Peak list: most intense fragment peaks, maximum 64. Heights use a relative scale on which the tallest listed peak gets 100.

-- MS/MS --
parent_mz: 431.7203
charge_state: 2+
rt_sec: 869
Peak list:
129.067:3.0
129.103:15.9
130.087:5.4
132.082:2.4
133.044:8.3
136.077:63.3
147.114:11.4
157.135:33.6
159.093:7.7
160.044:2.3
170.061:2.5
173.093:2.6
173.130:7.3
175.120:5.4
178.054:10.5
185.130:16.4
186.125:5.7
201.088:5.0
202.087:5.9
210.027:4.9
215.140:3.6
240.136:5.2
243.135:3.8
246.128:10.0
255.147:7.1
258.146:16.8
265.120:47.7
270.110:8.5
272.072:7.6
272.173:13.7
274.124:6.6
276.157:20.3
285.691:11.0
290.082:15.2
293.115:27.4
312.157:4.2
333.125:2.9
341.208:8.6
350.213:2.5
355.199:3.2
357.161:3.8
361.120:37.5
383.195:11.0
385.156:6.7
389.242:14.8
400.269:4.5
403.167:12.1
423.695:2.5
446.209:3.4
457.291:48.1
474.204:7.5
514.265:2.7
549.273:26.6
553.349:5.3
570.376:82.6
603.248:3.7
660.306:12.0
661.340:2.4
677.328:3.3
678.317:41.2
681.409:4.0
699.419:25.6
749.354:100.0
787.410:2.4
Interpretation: IAEC[Carbamidomethyl]IEK
Assignment confidence: very strong
Modified residues: carbamidomethylation on C4; Monoisotopic mass: 861.4266 Da; Share of listed intensity explained: 43%; Backbone bonds with an ion: 6 of 6; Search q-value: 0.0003; Order taken from the database: none
Annotation: y_6 (749.354), y_5 (678.317), internal-AEC[Carbamidomethyl] (361.120), a_2 (157.135), y_4 (549.273), y_2 (276.157), y_2-H2O (258.146), b_2 (185.130), y_1-H2O (129.103), y_3 (389.242), internal-EC[Carbamidomethyl]I (403.167), y_5-H2O (660.306), y_1 (147.114), imm(C(cam)) (133.044), b_4 (474.204), internal-EC[Carbamidomethyl]I-H2O (385.156), y_1-NH3 (130.087), a_4 (446.209)

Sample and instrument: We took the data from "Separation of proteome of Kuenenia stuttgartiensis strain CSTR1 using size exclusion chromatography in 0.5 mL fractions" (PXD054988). Sampled organism(s): Candidatus Kuenenia stuttgartensis. Sample conditions: run type: fraction series; strain: CSTR1; material: cell extract; extract: size exclusion fraction F3 (0.5 mL); fraction: F3. The proteins had been digested by trypsin. Which instrument and fragmentation? Orbitrap Fusion and HCD.